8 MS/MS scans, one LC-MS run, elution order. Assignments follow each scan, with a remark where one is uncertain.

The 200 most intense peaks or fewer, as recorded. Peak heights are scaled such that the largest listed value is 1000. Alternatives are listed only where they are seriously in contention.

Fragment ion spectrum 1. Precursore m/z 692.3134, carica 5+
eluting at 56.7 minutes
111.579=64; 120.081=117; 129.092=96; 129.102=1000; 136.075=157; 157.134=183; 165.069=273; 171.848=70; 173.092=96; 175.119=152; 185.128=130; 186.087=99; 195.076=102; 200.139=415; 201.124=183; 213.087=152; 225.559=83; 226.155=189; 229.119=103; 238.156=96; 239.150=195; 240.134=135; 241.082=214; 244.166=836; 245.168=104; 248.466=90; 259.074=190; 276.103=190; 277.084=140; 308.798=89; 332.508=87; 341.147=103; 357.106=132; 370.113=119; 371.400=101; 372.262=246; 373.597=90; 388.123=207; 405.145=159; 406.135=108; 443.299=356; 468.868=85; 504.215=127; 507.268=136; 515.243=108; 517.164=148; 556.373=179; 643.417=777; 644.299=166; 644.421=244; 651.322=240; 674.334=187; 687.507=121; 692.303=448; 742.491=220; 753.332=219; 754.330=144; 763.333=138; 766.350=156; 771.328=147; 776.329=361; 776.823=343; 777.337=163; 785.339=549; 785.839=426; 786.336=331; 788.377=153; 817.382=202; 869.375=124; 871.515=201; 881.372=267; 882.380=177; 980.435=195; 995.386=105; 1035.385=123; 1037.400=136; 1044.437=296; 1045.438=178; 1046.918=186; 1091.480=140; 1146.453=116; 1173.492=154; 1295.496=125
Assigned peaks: 244.17: y2 +PK | 372.26: y3 +K | 443.30: y4 +A | 556.37: y5 +L | 643.42: y6 +S | 742.49: y7 +V | 871.52: y8 +E | 515.24: b4 | 644.30: b5 +E | 1035.39: b8 +EM[Oxidation]D | 785.34: b13 2+ | 776.33: b21 3+ | 129.10: y1-H2O | 226.16: y2-H2O | 239.15: b2-H2O | 240.13: b2-NH3 | 120.08: b2-H2O 2+ | 245.17: y2 M+1 | 644.42: y6 M+1 | 785.84: b13 2+ M+1 | 786.34: b13 2+ M+2
Call: KQEEEEM[Oxidation]DFRSGSPSDNSGAEEMEVSLAKPK
Certainty: moderate, 80%
Other candidates: KQEEEEMDFRSGSPSDNSGAEEM[Oxidation]EVSLAKPK - very weak, 10%
Too few site-determining ions to place the modification firmly.
Protein's organism: Homo sapiens | Measured neutral mass: 3456.531 Da
Looks chimeric with: M[Oxidation]QEVVANLQYDDGSGM[Oxidation]KR/3 at m/z 691.65, with 175.12: y1 | 276.10: b2 | 405.15: b3 | 504.22: b4 | 651.32: y6 | 766.35: y7

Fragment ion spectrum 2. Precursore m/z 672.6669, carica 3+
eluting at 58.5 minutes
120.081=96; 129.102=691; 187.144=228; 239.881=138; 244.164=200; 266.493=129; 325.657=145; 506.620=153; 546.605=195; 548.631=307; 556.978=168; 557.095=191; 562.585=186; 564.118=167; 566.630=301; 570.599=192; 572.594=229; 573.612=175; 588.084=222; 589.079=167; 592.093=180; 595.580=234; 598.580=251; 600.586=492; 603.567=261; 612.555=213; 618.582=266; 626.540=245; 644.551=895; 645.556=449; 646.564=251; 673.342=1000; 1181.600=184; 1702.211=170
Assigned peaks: no assignments
Call: none found
Measured neutral mass: 2014.979 Da

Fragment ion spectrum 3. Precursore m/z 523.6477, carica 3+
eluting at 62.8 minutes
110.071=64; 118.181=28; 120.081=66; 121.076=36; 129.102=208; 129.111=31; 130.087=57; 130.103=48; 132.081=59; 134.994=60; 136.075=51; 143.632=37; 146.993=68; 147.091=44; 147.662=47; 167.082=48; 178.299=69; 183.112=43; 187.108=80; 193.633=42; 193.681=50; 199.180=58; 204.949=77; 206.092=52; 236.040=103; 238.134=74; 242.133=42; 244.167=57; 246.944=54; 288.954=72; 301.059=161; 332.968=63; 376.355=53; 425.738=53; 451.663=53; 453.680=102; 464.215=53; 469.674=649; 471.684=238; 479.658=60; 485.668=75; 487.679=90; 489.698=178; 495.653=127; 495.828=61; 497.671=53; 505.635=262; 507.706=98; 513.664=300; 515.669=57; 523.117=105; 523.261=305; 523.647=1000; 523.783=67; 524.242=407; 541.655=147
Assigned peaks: no assignments
Call: none found
Measured neutral mass: 1567.921 Da

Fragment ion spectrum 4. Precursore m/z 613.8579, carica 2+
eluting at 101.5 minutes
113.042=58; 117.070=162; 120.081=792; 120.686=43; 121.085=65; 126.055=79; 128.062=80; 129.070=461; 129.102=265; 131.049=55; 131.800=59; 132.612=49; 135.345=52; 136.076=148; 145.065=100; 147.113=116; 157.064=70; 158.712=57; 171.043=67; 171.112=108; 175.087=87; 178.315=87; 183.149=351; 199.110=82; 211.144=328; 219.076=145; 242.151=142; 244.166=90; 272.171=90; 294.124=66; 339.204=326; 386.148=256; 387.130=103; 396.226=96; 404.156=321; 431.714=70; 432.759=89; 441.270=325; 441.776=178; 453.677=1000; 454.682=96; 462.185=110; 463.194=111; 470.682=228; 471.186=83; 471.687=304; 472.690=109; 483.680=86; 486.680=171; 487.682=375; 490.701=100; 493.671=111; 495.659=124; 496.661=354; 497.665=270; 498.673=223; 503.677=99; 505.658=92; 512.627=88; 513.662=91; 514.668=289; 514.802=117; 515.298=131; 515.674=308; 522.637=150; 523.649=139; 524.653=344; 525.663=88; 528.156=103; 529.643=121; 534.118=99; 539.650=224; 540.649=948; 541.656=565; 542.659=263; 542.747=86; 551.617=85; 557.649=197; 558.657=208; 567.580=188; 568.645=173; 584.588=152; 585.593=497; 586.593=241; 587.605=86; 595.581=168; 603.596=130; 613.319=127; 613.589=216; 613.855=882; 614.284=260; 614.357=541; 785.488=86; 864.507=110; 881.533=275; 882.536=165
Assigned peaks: no assignments
Call: no confident match
Measured neutral mass: 1225.701 Da

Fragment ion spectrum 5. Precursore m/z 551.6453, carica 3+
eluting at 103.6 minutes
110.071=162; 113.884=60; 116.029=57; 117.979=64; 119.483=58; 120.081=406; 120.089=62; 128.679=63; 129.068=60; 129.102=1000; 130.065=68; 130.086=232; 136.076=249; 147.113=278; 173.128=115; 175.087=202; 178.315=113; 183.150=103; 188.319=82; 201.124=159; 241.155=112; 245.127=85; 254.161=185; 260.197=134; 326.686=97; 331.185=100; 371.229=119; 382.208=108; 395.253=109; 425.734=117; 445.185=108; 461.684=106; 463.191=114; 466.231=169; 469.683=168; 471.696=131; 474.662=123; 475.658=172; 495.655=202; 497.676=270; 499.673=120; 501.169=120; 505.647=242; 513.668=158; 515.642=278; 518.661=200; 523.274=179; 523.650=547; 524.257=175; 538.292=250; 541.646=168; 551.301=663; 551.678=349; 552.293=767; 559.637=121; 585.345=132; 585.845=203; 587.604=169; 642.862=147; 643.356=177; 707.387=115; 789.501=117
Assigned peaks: no assignments
Call: unidentified
Measured neutral mass: 1651.914 Da

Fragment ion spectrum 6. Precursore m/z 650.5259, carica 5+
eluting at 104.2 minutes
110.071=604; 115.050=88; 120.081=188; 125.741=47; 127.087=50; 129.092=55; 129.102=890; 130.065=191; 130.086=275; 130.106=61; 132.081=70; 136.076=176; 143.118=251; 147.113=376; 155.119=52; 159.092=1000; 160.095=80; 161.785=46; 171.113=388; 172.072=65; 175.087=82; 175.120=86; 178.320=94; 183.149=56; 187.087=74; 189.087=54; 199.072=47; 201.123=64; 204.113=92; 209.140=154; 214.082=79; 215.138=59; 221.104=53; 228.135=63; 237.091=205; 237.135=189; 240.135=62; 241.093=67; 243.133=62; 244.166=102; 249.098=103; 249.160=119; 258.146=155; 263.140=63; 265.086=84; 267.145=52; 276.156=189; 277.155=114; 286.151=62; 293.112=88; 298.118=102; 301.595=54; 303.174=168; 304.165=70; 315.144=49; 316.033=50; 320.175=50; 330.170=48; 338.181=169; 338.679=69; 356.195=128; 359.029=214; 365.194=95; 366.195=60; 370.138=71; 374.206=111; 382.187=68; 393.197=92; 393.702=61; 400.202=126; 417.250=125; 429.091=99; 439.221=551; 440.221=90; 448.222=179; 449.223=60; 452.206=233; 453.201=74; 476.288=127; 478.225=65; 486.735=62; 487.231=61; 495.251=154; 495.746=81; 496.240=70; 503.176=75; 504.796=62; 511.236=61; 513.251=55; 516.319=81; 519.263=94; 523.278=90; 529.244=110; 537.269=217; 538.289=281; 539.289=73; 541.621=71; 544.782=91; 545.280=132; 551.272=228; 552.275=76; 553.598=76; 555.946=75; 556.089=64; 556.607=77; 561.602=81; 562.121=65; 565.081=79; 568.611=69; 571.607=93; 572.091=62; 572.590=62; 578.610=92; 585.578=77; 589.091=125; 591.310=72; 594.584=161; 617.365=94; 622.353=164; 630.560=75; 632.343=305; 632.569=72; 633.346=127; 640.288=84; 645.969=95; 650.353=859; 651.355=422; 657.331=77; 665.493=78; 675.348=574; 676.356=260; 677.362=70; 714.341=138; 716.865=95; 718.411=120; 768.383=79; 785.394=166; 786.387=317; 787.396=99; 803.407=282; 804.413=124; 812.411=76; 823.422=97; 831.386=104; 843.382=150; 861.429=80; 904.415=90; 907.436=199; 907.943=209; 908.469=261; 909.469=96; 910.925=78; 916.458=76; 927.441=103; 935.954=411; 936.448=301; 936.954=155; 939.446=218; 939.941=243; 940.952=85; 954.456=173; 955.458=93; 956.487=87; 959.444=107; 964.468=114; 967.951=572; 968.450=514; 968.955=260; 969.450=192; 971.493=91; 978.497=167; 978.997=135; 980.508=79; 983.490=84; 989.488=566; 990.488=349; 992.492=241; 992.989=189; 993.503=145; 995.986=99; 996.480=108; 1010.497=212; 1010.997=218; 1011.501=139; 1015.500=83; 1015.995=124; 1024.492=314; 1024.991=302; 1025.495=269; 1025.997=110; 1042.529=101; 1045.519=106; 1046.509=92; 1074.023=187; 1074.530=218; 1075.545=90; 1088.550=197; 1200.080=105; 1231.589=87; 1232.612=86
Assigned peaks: 147.11: y1 +K | 276.16: y2 +E | 439.22: y3 +Y | 538.29: y4 +V | 675.35: y5 +H | 338.18: y5 2+ | 803.41: y6 +Q | 989.49: y7 +W | 495.25: y7 2+ | 1088.55: y8 +V | 544.78: y8 2+ | 171.11: b2 +LG | 228.14: b3 +G | 995.99: b18 2+ | 1024.49: b19 2+ +G | 129.10: y1-H2O | 130.09: y1-NH3 | 258.15: y2-H2O | 657.33: y5-H2O | 785.39: y6-H2O | 786.39: y6-NH3 | 393.20: y6-H2O 2+ | 486.74: y7-NH3 2+ | 267.15: b4-H2O | 143.12: a2 | 115.05: internal GG | 172.07: internal GGG | 209.14: internal HV-CO | 215.14: internal EI-CO | 237.14: internal HV | 243.13: internal EI | 263.14: internal VY | 293.11: internal YE | 315.14: internal WQ | 365.19: internal QHV | 400.20: internal HVY | 452.21: internal WQH | 529.24: internal HVYE | 551.27: internal VWQH | 110.07: imm. H | 120.08: imm. F | 136.08: imm. Y | 159.09: imm. W | 130.11: y1-H2O M+1 | 160.10: imm. W M+1 | 338.68: y5 2+ M+1 | 393.70: y6-H2O 2+ M+1 | 440.22: y3 M+1 | 539.29: y4 M+1 | 552.28: internal VWQH M+1 | 676.36: y5 M+1 | 677.36: y5 M+2 | 787.40: y6-NH3 M+1 | 804.41: y6 M+1 | 990.49: y7 M+1 | 996.48: b18 2+ M+1 | 1024.99: b19 2+ M+1 | 1025.50: b19 2+ M+2 | 1026.00: b19 2+ M+3
Call: LGGGSEDAKEIM[Oxidation]QHRFFAGIVWQHVYEK
Certainty: strong, 90%
Error: +1.8 ppm | Protein's organism: Homo sapiens | Measured neutral mass: 3247.593 Da | Residues whose order the peaks leave open: L1-G2, G4-A18

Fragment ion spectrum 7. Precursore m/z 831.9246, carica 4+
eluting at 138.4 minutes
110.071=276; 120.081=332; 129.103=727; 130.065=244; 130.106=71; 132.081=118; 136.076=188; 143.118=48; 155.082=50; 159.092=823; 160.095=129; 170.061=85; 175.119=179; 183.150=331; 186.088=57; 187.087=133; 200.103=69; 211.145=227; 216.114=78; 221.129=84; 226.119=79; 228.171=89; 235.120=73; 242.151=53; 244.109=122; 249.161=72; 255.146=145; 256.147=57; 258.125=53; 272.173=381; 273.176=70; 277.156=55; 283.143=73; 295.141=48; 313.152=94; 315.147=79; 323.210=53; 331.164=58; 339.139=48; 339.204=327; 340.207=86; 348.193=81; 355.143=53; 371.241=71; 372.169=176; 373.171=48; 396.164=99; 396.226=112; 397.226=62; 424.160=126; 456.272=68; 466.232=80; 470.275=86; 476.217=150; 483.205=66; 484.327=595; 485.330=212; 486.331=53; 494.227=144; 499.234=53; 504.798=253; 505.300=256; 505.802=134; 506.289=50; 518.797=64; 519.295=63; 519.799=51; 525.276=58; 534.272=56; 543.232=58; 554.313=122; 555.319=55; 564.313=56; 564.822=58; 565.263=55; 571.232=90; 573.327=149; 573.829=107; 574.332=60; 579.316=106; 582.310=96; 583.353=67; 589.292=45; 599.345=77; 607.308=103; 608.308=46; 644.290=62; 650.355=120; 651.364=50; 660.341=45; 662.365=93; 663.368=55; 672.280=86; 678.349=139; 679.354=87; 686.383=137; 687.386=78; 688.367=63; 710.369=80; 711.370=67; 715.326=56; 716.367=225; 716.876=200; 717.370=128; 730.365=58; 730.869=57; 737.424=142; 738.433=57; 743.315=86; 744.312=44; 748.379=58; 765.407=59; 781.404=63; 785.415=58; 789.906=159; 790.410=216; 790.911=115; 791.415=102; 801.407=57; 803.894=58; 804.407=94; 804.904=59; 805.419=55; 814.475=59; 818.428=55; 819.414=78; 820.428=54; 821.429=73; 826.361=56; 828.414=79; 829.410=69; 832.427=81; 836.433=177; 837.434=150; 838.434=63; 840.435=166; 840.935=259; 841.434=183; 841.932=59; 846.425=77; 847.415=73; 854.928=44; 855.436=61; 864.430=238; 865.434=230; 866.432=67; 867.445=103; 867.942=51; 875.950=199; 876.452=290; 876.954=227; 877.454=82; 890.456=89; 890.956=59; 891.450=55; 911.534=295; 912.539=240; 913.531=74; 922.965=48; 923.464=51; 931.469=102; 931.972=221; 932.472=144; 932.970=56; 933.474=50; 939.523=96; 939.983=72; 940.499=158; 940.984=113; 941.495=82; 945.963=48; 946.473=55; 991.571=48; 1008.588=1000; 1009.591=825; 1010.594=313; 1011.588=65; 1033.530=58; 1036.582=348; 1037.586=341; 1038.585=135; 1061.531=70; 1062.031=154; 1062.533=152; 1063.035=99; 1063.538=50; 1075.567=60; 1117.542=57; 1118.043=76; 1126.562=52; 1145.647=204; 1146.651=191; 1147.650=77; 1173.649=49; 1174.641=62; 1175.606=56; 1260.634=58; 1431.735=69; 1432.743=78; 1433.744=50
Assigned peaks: no assignments
Call: unassigned
Measured neutral mass: 3323.669 Da

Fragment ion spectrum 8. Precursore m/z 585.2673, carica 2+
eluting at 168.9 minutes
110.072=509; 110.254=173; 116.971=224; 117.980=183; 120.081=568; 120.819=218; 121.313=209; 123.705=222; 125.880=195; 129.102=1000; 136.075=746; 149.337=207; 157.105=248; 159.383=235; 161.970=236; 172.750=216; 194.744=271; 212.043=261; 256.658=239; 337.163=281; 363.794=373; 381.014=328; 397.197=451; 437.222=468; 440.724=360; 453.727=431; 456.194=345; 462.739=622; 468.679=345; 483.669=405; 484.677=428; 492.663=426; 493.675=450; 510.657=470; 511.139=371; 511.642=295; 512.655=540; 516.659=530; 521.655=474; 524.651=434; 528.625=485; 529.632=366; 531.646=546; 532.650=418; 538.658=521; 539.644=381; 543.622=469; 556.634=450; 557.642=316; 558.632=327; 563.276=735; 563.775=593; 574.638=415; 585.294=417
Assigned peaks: no assignments
Call: none found
Measured neutral mass: 1168.520 Da

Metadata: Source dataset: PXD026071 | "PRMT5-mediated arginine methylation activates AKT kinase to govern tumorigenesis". The sample originates from Homo sapiens. HA-AKT1 immunoprecipitated from transfected HEK293T cells, SDS-PAGE band excised, trypsin digested; EASY nLC 1200, C18 50 cm column, 180 min gradient; Orbitrap Fusion Lumos DDA with HCD; MaxQuant search. The sample: strain: HEK293T; material: cells; genotype: HA-AKT1 overexpression; time: 48 h post transfection; extract: HA immunoprecipitation, AKT1 gel band. The proteins were cleaved with trypsin. The measurements used Orbitrap Fusion Lumos as the mass spectrometer and HCD for fragmentation.